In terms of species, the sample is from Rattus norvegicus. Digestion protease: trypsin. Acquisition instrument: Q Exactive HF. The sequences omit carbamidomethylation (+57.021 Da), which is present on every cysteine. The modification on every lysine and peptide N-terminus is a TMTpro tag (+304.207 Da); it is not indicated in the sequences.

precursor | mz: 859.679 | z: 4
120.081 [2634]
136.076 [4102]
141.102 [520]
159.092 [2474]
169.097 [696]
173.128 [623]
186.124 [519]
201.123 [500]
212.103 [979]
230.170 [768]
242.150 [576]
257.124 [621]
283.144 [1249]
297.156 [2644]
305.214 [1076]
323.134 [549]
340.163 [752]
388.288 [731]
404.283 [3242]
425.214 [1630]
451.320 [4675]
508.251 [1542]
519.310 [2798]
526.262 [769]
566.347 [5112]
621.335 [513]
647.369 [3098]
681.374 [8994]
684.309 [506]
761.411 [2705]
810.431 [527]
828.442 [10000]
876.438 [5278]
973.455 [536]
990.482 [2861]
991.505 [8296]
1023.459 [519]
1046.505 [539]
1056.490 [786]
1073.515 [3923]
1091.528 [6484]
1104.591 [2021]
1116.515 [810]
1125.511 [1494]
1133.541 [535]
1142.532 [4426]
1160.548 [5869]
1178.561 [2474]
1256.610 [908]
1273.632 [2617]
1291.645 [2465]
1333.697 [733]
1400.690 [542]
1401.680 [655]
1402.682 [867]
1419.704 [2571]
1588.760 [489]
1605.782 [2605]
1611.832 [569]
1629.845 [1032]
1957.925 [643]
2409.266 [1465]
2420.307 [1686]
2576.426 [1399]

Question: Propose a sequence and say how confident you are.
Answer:
#1 VDQNDNTSLQWSNPAQQTLYFDDK (0.99)

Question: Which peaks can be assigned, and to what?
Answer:
  451.32 y_1
  566.35 y_2
  681.37 y_3
  828.44 y_4
  991.51 y_5
  1104.59 y_6
  1333.70 y_8
  1629.85 y_11
  404.28 b_1
  519.31 b_2
  647.37 b_3
  761.41 b_4
  876.44 b_5
  990.48 b_6
  1091.53 b_7
  1178.56 b_8
  1291.65 b_9
  1419.70 b_10
  1605.78 b_11
  810.43 y_4-H2O
  1611.83 y_11-H2O
  973.46 b_6-NH3
  1073.52 b_7-H2O
  1160.55 b_8-H2O
  1273.63 b_9-H2O
  1402.68 b_10-NH3
  1588.76 b_11-NH3
  1957.93 b_15-NH3
  141.10 PA-CO internal
  169.10 PA internal
  173.13 SL-CO internal
  201.12 SL internal
  212.10 NP internal
  242.15 LQ internal
  257.12 QQ internal
  297.16 PAQ internal
  425.21 PAQQ internal
  526.26 PAQQT internal
  120.08 immonium F
  136.08 immonium Y
  159.09 immonium W
  305.21 cleaved tag

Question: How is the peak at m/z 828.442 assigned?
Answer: The m/z 828.442 peak is y_4, meaning the last 4 residues (FDDK), charge 1+.